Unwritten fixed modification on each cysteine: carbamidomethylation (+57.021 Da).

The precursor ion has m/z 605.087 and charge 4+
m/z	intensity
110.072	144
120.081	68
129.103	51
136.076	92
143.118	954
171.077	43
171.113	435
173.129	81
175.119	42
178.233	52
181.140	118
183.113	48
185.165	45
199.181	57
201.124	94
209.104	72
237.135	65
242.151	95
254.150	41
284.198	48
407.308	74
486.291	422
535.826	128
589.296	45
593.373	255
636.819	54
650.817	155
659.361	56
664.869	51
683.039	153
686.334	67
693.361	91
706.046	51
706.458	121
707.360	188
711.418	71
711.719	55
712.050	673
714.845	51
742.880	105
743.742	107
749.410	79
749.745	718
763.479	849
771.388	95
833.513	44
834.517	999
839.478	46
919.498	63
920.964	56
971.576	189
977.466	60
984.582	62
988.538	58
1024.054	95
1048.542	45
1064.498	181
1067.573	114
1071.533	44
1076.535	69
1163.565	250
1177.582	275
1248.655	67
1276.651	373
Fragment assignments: 181.140 (y1), 407.308 (y3), 593.373 (y5), 706.458 (y6), 763.479 (y7), 834.517 (y8), 971.576 (y9), 486.291 (y9^2+), 535.826 (y10^2+), 664.869 (y12^2+), 988.538 (y17^2+), 659.361 (y17^3+), 1024.054 (y18^2+), 683.039 (y18^3+), 1067.573 (y19^2+), 712.050 (y19^3+), 749.745 (y20^3+), 171.113 (b2), 284.198 (b3), 143.118 (a2), 173.129 (internal LS-28), 183.113 (internal LS-18), 201.124 (internal LS), 209.104 (internal HA), 237.135 (internal VH), 242.151 (internal QL), 110.072 (immonium H)
Putative peptide: AVLSAEQLR[Label:13C(6)]DEEVHAGLGELLR[Label:13C(6)] - 0.99
Modified residues: a heavy SILAC label on R9 and a heavy SILAC label on R22; Molecular formula: C91[13C]12H173N31O35; Bonds covered: 13 of 21; Source protein: Serpin H1 (SERPINH1, P50454); Residues: 95-116; Residues whose order the peaks leave open: A1-V2, E6-D10, G18-E19

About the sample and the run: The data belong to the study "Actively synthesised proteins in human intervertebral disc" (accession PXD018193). Sample organism: Homo sapiens. Experimental condition: material: annulus fibrosus; clinical group: adolescent idiopathic scoliosis (young, non-degenerated); treatment: ex vivo explant culture with heavy arginine and lysine in hypoxia (1% oxygen); time: 7 days; medium: arginine- and lysine-free alpha-MEM with 10% dialysed FBS, Arg6 and Lys4. The protease used was trypsin. MS instrument: Orbitrap Fusion Lumos | fragmentation: HCD.